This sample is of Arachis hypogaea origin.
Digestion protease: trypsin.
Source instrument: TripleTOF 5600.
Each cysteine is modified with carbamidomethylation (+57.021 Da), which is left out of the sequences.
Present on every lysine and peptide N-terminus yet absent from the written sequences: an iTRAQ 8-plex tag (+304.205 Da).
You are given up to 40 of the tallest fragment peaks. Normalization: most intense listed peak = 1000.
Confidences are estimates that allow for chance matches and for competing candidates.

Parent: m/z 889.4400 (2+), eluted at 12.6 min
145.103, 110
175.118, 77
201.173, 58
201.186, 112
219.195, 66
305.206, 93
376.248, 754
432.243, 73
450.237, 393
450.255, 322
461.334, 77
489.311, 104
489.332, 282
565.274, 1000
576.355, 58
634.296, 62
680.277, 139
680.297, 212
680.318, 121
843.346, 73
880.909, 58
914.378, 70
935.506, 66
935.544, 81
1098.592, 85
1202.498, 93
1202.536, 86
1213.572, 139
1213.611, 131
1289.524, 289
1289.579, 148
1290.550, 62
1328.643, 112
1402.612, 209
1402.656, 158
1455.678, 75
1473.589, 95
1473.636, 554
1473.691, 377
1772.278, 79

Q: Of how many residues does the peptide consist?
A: Length: 13 residues.

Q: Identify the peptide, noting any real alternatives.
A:
#1 AISSSNAYN[Deamidated]DQFR	99%

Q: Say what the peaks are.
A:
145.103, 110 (unknown)
175.118, 77 (y1)
201.173, 58 (unknown)
201.186, 112 (unknown)
219.195, 66 (unknown)
305.206, 93 (unknown)
376.248, 754 (b1)
432.243, 73 (unknown)
450.237, 393 (unknown)
450.255, 322 (unknown)
461.334, 77 (a2)
489.311, 104 (unknown)
489.332, 282 (b2)
565.274, 1000 (y4)
576.355, 58 (b3)
634.296, 62 (unknown)
680.277, 139 (unknown)
680.297, 212 (y5)
680.318, 121 (unknown)
843.346, 73 (unknown)
880.909, 58 (precursor-NH3++)
914.378, 70 (unknown)
935.506, 66 (b7)
935.544, 81 (unknown)
1098.592, 85 (b8)
1202.498, 93 (y10)
1202.536, 86 (unknown)
1213.572, 139 (unknown)
1213.611, 131 (b9)
1289.524, 289 (y11)
1289.579, 148 (unknown)
1290.550, 62 (unknown)
1328.643, 112 (b10)
1402.612, 209 (y12)
1402.656, 158 (unknown)
1455.678, 75 (unknown)
1473.589, 95 (unknown)
1473.636, 554 (unknown)
1473.691, 377 (unknown)
1772.278, 79 (unknown)

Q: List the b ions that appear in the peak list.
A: b1, b2, b3, b7, b8, b9 and b10.

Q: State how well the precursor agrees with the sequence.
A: Using the theoretical m/z of 889.4365, one obtains an error of +3.9 ppm.

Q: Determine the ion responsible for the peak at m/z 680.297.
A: m/z 680.297 corresponds to y5, i.e. the last 5 residues (NDQFR), charge 1+.

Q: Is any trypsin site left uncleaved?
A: The peptide contains none.